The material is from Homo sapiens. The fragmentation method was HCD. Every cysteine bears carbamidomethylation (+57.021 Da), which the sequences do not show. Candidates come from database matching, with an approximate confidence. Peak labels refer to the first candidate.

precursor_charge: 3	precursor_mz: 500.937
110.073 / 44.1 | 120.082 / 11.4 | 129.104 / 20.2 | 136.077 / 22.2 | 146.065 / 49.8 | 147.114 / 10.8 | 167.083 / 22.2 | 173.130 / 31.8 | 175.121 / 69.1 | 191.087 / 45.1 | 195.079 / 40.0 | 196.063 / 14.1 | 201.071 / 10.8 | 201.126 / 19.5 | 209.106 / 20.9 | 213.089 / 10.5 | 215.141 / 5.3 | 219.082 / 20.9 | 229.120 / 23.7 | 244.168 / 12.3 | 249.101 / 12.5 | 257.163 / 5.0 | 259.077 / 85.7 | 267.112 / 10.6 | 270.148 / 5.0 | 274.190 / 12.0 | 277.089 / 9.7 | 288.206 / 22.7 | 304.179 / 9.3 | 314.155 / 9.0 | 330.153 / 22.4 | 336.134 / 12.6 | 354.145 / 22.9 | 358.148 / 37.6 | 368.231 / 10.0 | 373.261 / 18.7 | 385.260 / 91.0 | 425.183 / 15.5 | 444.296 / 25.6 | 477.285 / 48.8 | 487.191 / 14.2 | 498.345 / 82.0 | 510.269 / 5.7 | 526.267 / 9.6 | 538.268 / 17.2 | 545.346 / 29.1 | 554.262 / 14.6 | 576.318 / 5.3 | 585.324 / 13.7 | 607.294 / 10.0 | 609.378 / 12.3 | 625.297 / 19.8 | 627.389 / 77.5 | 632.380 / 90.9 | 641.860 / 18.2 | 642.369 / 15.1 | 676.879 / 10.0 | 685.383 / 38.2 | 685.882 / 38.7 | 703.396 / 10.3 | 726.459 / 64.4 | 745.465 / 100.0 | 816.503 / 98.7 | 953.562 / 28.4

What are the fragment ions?
175.12 -> y1+ +R; 274.19 -> y2+ +V; 373.26 -> y3+ +V; 444.30 -> y4+ +A; 545.35 -> y5+ +T; 632.38 -> y6+ +S; 745.47 -> y7+ +L; 816.50 -> y8+ +A; 953.56 -> y9+ +H; 477.29 -> y9++; 585.32 -> y11++ +SE; 685.38 -> y13++ +SL; 219.08 -> b2+ +MS; 257.16 -> y2-NH3+; 576.32 -> y11-H2O++; 201.07 -> b2-H2O+; 314.16 -> b3-H2O+; 191.09 -> a2+; 173.13 -> int SL-CO; 201.13 -> int SL; 209.11 -> int HA; 249.10 -> int EH-H2O; 267.11 -> int EH; 336.13 -> int SEH-H2O; 354.15 -> int SEH; 425.18 -> int SEHA; 110.07 -> Imm-H; 685.88 -> y13++ isotope

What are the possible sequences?
MSLSEHALSTAVVR, very strong

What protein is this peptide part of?
DNA polymerase lambda (POLL, Q9UGP5), residues 525 to 538.

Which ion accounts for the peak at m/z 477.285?
m/z 477.285 is assigned as y9++, that is, the last 9 residues (HALSTAVVR), charge 2+.

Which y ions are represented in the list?
y1, y2, y3, y4, y5, y6, y7, y8, y9, y11 and y13.